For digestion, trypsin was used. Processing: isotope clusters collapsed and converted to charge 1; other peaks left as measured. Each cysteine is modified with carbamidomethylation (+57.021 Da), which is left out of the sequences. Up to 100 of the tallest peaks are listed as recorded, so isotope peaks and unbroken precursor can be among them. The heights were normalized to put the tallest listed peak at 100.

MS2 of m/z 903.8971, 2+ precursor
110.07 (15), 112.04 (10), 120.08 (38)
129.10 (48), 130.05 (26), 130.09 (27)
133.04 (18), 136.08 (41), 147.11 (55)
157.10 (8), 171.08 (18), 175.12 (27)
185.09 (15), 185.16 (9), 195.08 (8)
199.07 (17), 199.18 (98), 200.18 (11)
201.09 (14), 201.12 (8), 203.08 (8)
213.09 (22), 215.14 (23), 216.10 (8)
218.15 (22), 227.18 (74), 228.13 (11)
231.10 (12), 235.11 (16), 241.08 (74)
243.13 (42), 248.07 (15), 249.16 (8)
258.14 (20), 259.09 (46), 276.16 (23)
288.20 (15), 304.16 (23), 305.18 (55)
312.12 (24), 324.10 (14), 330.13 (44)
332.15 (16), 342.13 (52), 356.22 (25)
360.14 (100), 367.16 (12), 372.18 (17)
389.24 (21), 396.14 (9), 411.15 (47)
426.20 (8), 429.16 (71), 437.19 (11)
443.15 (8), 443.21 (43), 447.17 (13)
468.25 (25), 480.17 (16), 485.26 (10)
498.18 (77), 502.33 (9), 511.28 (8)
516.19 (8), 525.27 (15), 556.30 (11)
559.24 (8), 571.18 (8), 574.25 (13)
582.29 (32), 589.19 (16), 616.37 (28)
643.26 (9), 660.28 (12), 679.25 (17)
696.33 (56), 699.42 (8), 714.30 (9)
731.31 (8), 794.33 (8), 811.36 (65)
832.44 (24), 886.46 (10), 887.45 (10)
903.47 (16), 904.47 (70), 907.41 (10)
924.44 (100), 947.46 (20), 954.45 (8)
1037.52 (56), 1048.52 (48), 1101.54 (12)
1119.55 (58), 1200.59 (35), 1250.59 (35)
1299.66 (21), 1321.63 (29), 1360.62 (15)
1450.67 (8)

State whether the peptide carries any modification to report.
Yes, acetylation on the N-terminus.

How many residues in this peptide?
Number of residues: 16.

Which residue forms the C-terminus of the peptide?
K (lysine).

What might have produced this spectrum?
(+42.01)-SETSCYILDNGGYSAK
Match probability: 99%

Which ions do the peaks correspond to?
147.11 → y1
218.15 → y2
305.18 → y3
468.25 → y4
525.27 → y5
582.29 → y6
696.33 → y7
811.36 → y8
924.44 → y9
1037.52 → y10
1200.59 → y11
1360.62 → y12
130.05 → b1
259.09 → b2
360.14 → b3
447.17 → b4
129.10 → y1-H2O
130.09 → y1-NH3
201.12 → y2-NH3
794.33 → y8-NH3
907.41 → y9-NH3
241.08 → b2-H2O
342.13 → b3-H2O
429.16 → b4-H2O
589.19 → b5-H2O
231.10 → a2
332.15 → a3
199.18 → int(IL-CO)
227.18 → int(IL)
248.07 → int(SC)
324.10 → int(CY)
437.19 → int(CYI)
133.04 → Imm-C(cam)
136.08 → Imm-Y
200.18 → int(IL-CO) 13C

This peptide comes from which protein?
Actin-related protein 6 (LOC118280059, A0A2H1W5Z0, Spodoptera frugiperda), residues 2 to 17.

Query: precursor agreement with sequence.
+1.0 ppm, based on a calculated m/z of 903.8962.

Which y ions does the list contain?
y1, y2, y3, y4, y5, y6, y7, y8, y9, y10, y11 and y12.